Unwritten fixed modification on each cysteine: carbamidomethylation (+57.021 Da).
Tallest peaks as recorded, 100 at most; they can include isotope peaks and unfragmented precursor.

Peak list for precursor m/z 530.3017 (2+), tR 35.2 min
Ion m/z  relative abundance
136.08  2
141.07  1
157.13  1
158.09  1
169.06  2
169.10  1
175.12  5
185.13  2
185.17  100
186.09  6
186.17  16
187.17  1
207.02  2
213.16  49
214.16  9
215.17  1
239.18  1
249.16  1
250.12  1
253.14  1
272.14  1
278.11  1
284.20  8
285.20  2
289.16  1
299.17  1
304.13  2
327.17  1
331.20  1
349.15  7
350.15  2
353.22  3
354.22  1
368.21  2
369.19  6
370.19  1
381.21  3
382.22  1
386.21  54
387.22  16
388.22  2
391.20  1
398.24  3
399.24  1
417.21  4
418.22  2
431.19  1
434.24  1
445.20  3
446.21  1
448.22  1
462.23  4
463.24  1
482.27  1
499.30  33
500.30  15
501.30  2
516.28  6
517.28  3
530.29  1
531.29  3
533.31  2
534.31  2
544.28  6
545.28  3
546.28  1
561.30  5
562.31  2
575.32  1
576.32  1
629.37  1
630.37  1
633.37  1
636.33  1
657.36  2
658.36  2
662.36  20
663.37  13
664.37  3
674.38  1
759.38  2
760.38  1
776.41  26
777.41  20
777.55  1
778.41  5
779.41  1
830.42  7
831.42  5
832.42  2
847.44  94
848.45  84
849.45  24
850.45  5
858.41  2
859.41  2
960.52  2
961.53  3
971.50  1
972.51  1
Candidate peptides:
- VIANYLPNR (99%)
PTMs: none
Formula: C48H78N14O13
Monoisotopic mass: 1058.5873 Da
Explained intensity: 92%
Taxon: Homo sapiens
Measured neutral mass: 1058.589 Da
Peaks accounted for:
175.12 y1
289.16 y2
386.21 y3
499.30 y4
662.36 y5
776.41 y6
847.44 y7
960.52 y8
213.16 b2
284.20 b3
398.24 b4
561.30 b5
674.38 b6
158.09 y1-NH3
272.14 y2-NH3
368.21 y3-H2O
369.19 y3-NH3
482.27 y4-NH3
759.38 y6-NH3
830.42 y7-NH3
381.21 b4-NH3
544.28 b5-NH3
657.36 b6-NH3
185.17 a2
533.31 a5
186.09 int AN
250.12 int NY-CO
278.11 int NY
299.17 int IAN
349.15 int ANY
391.20 int NYL
462.23 int IANY
136.08 imm(Y)
186.17 a2 isotope
187.17 a2 2nd isotope
214.16 b2 isotope
215.17 b2 2nd isotope
285.20 b3 isotope
350.15 int ANY isotope
370.19 y3-NH3 isotope
382.22 b4-NH3 isotope
387.22 y3 isotope
388.22 y3 2nd isotope
399.24 b4 isotope
463.24 int IANY isotope
500.30 y4 isotope
501.30 y4 2nd isotope
545.28 b5-NH3 isotope
546.28 b5-NH3 2nd isotope
562.31 b5 isotope
663.37 y5 isotope
664.37 y5 2nd isotope
760.38 y6-NH3 isotope
777.41 y6 isotope
778.41 y6 2nd isotope
779.41 y6 3rd isotope
831.42 y7-NH3 isotope
832.42 y7-NH3 2nd isotope
848.45 y7 isotope
849.45 y7 2nd isotope
850.45 y7 3rd isotope

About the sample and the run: Sample: Homo sapiens. enzyme=trypsin. The spectra were recorded with HCD fragmentation.